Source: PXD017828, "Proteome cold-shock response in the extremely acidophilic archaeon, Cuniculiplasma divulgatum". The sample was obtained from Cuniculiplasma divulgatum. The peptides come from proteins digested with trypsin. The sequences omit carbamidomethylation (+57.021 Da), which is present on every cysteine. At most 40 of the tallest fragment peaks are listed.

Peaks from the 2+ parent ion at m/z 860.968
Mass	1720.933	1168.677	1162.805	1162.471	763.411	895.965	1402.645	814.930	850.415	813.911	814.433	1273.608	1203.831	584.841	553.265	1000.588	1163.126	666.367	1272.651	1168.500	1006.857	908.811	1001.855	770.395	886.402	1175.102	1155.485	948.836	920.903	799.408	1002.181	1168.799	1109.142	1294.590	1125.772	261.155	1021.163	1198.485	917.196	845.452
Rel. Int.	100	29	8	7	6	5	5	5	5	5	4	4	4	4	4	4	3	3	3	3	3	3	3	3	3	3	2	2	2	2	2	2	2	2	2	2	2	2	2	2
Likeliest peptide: IFEYPAPLPLIYER (prob. 0.90)
Chemical formula: C85H125N17O21
Theoretical neutral mass: 1719.9236 Da
Explained intensity: 57%
Cleavages seen: 4 of 13
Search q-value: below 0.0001
Precursor neutral mass: 1719.921 Da
Annotation: b2 = 261.16; b4 = 553.27; y10^2 = 584.84; y11^2 = 666.37; y8 = 1000.59; y10 = 1168.68; parent = 1720.93